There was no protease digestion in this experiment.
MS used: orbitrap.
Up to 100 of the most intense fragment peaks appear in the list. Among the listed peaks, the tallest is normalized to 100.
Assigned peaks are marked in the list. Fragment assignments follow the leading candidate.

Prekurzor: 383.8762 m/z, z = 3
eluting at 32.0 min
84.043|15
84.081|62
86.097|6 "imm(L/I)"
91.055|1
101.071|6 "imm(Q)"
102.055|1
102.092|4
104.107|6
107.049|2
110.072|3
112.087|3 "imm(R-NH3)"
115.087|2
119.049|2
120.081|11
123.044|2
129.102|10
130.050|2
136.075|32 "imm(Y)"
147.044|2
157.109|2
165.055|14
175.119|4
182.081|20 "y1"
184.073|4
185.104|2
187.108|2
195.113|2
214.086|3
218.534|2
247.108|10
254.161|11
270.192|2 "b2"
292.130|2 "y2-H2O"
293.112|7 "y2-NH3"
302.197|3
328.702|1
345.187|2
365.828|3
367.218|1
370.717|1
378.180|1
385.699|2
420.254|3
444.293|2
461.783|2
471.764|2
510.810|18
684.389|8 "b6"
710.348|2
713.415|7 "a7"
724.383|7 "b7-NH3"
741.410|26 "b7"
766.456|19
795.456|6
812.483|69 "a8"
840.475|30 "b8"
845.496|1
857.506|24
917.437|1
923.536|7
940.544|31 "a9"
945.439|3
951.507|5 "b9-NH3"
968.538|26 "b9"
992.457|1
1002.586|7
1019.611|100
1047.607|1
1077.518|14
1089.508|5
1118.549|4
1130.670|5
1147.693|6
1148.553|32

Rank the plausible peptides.
RLSGNRGVQY
ID confidence: high
Close rivals: -

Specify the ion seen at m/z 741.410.
The peak at m/z 741.410 is b7: the first 7 residues (RLSGNRG), charge 1+.

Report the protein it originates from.
E3 ubiquitin-protein ligase HUWE1 (HUWE1, Q7Z6Z7), residues 3133 to 3142.